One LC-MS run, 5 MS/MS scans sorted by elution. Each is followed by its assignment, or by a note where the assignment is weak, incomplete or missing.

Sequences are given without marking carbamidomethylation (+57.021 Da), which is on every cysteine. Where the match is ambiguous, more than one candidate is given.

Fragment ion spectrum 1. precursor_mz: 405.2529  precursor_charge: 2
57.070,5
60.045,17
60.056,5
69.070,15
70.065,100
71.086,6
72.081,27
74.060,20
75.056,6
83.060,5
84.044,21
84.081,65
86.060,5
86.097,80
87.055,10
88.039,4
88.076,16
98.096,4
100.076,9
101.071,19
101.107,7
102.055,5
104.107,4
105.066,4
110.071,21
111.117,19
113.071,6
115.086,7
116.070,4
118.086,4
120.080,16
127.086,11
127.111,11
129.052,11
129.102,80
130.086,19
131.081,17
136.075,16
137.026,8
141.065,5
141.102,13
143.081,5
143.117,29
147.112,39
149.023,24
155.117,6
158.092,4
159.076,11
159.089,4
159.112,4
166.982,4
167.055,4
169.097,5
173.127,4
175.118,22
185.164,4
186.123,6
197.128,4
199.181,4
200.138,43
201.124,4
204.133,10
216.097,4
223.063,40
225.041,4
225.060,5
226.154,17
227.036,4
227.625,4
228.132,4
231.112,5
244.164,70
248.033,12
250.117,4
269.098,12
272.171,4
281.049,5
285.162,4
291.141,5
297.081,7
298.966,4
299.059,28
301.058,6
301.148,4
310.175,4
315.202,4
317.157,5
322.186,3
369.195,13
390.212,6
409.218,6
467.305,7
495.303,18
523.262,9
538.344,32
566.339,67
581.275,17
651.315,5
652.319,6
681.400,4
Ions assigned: none made
Sequence: no reliable match

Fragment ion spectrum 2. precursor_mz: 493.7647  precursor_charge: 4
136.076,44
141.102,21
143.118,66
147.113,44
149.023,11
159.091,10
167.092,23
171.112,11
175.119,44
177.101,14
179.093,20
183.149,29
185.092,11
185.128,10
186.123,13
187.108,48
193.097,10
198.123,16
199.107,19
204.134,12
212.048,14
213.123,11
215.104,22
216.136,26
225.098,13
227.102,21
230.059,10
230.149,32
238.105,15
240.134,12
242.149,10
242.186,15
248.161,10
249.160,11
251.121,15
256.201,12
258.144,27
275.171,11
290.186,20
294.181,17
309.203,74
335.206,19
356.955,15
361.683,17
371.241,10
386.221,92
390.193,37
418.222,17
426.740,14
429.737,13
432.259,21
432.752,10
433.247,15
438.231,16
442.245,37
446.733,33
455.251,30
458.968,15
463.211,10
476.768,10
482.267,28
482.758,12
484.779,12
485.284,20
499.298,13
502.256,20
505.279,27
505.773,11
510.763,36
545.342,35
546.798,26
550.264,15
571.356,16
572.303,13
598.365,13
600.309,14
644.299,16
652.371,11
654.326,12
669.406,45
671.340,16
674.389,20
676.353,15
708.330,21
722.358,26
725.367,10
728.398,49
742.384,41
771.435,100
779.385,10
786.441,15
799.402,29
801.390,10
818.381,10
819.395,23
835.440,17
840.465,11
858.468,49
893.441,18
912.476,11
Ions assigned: none made
Sequence: unidentified

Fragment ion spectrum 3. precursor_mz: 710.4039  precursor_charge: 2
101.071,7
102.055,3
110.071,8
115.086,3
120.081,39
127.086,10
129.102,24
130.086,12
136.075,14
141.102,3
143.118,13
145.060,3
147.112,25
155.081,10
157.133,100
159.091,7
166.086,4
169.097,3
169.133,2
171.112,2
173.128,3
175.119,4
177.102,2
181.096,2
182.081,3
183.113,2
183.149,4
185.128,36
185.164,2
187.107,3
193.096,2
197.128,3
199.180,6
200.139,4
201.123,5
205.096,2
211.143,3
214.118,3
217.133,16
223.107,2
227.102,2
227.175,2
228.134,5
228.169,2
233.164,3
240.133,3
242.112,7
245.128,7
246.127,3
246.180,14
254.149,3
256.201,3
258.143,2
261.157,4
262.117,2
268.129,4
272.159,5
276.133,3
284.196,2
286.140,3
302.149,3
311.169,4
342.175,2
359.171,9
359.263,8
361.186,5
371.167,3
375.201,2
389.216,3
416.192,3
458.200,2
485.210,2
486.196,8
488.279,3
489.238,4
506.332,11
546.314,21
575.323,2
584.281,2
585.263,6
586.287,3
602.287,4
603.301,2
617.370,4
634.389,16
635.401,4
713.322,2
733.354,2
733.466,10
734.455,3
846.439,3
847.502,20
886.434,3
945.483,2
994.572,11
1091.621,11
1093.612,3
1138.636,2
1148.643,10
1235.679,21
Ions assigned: 147.112 -> y1; 246.180 -> y2; 359.263 -> y3; 506.332 -> y4; 634.389 -> y5; 733.466 -> y6; 847.502 -> y7; 994.572 -> y8; 1091.621 -> y9; 546.314 -> y9++; 1148.643 -> y10; 1235.679 -> y11; 185.128 -> b2; 272.159 -> b3; 129.102 -> y1-H2O; 130.086 -> y1-NH3; 228.169 -> y2-H2O; 617.370 -> y5-NH3; 254.149 -> b3-H2O; 311.169 -> b4-H2O; 157.133 -> a2; 127.086 -> internal GP-CO; 145.060 -> internal SG; 155.081 -> internal GP; 173.128 -> internal IS-CO; 183.113 -> internal IS-H2O; 200.139 -> internal VQ-CO; 201.123 -> internal IS; 214.118 -> internal NV; 217.133 -> internal PF-CO; 228.134 -> internal VQ; 233.164 -> internal FL-CO; 240.133 -> internal ISG-H2O; 242.112 -> internal SGP; 245.128 -> internal PF; 258.143 -> internal ISG; 261.157 -> internal FL; 262.117 -> internal FN; 276.133 -> internal QF; 302.149 -> internal GPF; 342.175 -> internal NVQ; 359.171 -> internal PFN; 361.186 -> internal FNV; 375.201 -> internal VQF; 389.216 -> internal QFL; 416.192 -> internal GPFN; 101.071 -> imm(Q); 120.081 -> imm(F)
Sequence: AISGPFNVQFLVK (high, 99%)
Bonds covered: 11 of 12; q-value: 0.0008; Cleavage: one end was not made by the enzyme

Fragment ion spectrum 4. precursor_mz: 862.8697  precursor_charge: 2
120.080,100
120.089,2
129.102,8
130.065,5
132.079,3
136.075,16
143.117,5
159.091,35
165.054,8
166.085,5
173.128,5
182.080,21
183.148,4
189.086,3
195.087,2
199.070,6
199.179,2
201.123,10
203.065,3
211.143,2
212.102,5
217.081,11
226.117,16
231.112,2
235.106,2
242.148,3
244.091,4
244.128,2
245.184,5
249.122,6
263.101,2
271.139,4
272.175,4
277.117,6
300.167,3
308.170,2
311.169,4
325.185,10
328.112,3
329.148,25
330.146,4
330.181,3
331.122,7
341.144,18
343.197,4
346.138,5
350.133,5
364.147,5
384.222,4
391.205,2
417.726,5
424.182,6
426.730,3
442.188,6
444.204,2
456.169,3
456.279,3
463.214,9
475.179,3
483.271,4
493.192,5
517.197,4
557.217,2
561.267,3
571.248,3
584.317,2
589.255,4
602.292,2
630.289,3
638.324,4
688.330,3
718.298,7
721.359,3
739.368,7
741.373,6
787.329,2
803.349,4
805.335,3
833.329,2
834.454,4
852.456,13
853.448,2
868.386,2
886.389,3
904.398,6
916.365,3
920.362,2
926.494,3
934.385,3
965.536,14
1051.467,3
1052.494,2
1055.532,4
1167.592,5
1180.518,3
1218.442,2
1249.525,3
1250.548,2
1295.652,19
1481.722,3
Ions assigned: 182.080 -> y1; 329.148 -> y2; 201.123 -> b2; 463.214 -> b4; 688.330 -> b6; 803.349 -> b7; 904.398 -> b8; 1051.467 -> b9; 1180.518 -> b10; 330.181 -> b3-H2O; 886.389 -> b8-H2O; 1249.525 -> b11-H2O; 173.128 -> a2; 341.144 -> internal DPQ; 346.138 -> internal DTF-H2O; 350.133 -> internal SFD; 364.147 -> internal DTF; 442.188 -> internal PQDT; 456.169 -> internal DPQD; 493.192 -> internal DTFE; 589.255 -> internal PQDTF; 718.298 -> internal PQDTFE; 120.080 -> imm(F); 136.075 -> imm(Y)
Sequence: ISFDPQDTFESEFY (high, 99%)
Bonds covered: 9 of 13; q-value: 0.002; Cleavage: one end was not made by the enzyme

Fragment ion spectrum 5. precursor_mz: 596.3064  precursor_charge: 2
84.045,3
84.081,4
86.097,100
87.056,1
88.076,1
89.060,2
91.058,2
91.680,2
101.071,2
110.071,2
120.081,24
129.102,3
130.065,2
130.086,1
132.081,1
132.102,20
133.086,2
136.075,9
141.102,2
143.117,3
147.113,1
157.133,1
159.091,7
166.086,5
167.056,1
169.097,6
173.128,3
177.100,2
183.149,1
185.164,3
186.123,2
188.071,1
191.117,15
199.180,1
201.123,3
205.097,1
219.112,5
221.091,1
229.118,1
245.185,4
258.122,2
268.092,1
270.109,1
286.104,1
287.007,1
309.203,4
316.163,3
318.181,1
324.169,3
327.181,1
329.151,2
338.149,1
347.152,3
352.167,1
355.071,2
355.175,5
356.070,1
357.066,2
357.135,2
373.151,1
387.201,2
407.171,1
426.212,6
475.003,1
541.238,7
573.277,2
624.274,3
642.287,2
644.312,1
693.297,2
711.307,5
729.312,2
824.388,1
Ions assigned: 132.102 -> y1; 245.185 -> y2; 219.112 -> b2; 316.163 -> b3; 387.201 -> b4; 573.277 -> b5; 644.312 -> b6; 191.117 -> a2; 141.102 -> internal PA-CO; 169.097 -> internal PA; 173.128 -> internal SI-CO; 201.123 -> internal SI; 258.122 -> internal AW; 355.175 -> internal PAW; 373.151 -> internal WAD; 426.212 -> internal PAWA; 541.238 -> internal PAWAD; 642.287 -> internal PAWADT; 86.097 -> imm(L/I); 120.081 -> imm(F); 159.091 -> imm(W)
Sequence: AFPAWADTSIL (medium, 75%); or something unlisted (very low, 25%)

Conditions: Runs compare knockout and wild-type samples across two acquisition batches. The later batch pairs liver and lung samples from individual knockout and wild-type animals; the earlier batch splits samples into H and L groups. Recorded for this sample: material: liver. Proteolytic enzyme: trypsin. Dissociation method: HCD.